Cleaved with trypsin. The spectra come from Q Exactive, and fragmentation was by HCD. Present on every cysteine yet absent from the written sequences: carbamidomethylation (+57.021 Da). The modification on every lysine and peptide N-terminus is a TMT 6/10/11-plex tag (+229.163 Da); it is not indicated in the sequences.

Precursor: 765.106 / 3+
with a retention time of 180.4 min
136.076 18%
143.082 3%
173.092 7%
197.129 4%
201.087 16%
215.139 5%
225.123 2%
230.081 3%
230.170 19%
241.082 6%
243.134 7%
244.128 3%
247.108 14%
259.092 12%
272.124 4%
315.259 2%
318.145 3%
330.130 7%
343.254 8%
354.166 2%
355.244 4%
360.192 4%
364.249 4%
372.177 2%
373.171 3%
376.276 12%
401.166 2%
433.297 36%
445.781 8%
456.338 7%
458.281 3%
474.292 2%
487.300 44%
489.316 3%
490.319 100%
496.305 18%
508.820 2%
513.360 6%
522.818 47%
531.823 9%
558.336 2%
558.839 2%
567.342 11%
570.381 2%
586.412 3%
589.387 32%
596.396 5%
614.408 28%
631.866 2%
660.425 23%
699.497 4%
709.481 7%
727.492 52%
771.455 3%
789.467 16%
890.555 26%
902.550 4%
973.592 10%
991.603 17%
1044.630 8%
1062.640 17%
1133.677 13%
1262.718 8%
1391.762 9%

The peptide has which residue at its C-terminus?
K = lysine.

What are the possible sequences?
{"LLGTIYTAAEEIEAVGGK": "99%"}

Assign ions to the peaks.
y3 490.319, b5 727.492, y2 433.297, y4 589.387, b4 614.408, b6 890.555, y5 660.425, cleaved tag 230.170, Imm-Y 136.076, b8 1062.640, b7 991.603, int AE 201.087, y6 789.467, b9 1133.677, int EE 259.092, y1 376.276, b7-H2O 973.592, b11 1391.762, b10 1262.718, b1 343.254, b8-H2O 1044.630, b2 456.338, int EI 243.134, int AEE 330.130, int TA 173.092, b5-H2O 709.481, b3 513.360, int EE-H2O 241.082, int TI 215.139, b4-H2O 596.396, y7 902.550, int TI-H2O 197.129, a5 699.497, int AAE 272.124, y6-H2O 771.455, int AA 143.082, a4 586.412, int TAAE 373.171, int TAA 244.128, int EEI 372.177, int EEI-H2O 354.166, a1 315.259, int AAEE 401.166, int EI-H2O 225.123